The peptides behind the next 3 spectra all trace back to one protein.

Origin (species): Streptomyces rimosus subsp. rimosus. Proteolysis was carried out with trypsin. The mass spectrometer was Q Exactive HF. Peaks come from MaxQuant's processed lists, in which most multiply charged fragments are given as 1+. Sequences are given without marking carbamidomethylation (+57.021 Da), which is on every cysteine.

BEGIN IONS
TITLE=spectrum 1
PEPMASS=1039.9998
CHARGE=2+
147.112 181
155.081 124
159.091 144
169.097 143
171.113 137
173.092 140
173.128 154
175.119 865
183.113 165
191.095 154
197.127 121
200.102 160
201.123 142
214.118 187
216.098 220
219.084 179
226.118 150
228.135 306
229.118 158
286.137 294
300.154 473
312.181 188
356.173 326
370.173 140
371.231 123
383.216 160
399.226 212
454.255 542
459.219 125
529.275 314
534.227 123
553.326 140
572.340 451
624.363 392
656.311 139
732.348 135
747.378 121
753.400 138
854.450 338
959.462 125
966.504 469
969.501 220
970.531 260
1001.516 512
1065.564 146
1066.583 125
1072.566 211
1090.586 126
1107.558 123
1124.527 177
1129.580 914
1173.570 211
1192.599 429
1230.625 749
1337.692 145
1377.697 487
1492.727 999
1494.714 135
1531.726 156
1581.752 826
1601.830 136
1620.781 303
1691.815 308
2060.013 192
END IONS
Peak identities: 175.119 y1 +R; 312.181 y2 +H; 383.216 y3 +A; 454.255 y4 +A; 553.326 y5 +V; 624.363 y6 +A; 753.400 y7 +E; 854.450 y8 +T; 1001.516 y9 +F; 1072.566 y10 +A; 1129.580 y11 +G; 1230.625 y12 +T; 1377.697 y13 +F; 1492.727 y14 +D; 1620.781 y15 +Q; 1691.815 y16 +A; 216.098 b3 +SAG; 459.219 b6 +ATA; 370.173 b5-H2O; 155.081 internal AT-H2O; 171.113 internal AV; 173.092 internal AT; 200.102 internal AQ; 300.154 internal EAV
ID: SAGATAQDFTGAFTEAVAAHR
ID confidence: near certain, 99%

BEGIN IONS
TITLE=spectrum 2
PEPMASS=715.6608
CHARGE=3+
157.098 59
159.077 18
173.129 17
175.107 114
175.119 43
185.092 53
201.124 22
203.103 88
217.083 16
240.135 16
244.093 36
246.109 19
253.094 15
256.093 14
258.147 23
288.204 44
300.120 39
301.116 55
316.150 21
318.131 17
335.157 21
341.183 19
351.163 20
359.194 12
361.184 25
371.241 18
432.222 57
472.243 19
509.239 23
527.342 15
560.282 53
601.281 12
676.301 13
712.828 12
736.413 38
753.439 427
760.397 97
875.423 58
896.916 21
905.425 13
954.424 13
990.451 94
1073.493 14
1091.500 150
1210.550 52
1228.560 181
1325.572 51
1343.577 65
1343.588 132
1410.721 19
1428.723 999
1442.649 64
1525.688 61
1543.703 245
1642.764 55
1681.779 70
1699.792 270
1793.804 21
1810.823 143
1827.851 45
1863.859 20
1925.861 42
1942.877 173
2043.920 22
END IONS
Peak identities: 175.119 y1 +R; 361.184 y3 +GE; 432.222 y4 +A; 560.282 y5 +Q; 760.397 y7 +SL; 875.423 y8 +D; 990.451 y9 +D; 1091.500 y10 +T; 1228.560 y11 +H; 1343.577 y12 +D; 1442.649 y13 +V; 1543.703 y14 +T; 1642.764 y15 +V; 1699.792 y16 +G; 1827.851 y17 +Q; 1942.877 y18 +D; 2043.920 y19 +T; 203.103 b2 +TT; 318.131 b3 +D; 1073.493 y10-H2O; 1210.550 y11-H2O; 1325.572 y12-H2O; 712.828 y13-H2O²⁺; 1525.688 y14-H2O; 1681.779 y16-H2O; 1810.823 y17-NH3; 905.425 y17-H2O²⁺; 1925.861 y18-NH3; 185.092 b2-H2O; 300.120 b3-H2O; 175.107 a2; 157.098 internal GV; 173.129 internal VT-CO; 201.124 internal VT; 217.083 internal TD; 240.135 internal GVT-H2O; 244.093 internal DQ; 253.094 internal DH; 258.147 internal GVT; 301.116 internal DQG; 316.150 internal TVD
ID: TTDQGVTVDHTDDSLQAGER
ID confidence: near certain, 99%

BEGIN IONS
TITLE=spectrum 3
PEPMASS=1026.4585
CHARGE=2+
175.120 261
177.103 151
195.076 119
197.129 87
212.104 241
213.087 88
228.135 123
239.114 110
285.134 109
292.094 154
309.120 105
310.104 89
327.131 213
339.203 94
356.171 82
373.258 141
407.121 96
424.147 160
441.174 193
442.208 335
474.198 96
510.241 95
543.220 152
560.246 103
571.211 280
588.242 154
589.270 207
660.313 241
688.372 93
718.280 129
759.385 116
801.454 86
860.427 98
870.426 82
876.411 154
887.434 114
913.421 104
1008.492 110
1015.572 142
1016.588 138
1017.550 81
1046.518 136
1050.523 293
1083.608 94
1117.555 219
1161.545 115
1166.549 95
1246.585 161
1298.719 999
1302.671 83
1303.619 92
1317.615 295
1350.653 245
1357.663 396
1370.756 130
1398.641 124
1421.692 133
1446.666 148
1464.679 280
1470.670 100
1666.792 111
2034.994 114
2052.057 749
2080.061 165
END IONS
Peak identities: 442.208 y4; 589.270 y5 +F; 660.313 y6 +A; 759.385 y7 +V; 887.434 y8 +Q; 1246.585 y11 +ETE; 1317.615 y12 +A; 1464.679 y13 +F; 212.104 b2 +NP; 327.131 b3 +D; 441.174 b4 +N; 588.242 b5 +F; 870.426 y8-NH3; 1446.666 y13-H2O; 195.076 b2-NH3; 309.120 b3-H2O; 310.104 b3-NH3; 424.147 b4-NH3; 571.211 b5-NH3; 718.280 b6-NH3; 560.246 a5; 356.171 internal AFH; 474.198 internal PDNF
ID: NPDNFFAETEQVAFHTAN
ID confidence: near certain, 99%

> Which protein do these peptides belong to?
Catalase (katE, A0ABY3ZCM1).

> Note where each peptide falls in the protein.
TTDQGVTVDHTDDSLQAGER (23-42), NPDNFFAETEQVAFHTAN (320-337), SAGATAQDFTGAFTEAVAAHR (670-690).

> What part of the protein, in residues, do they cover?
A total of 59 of 699 residues (8%).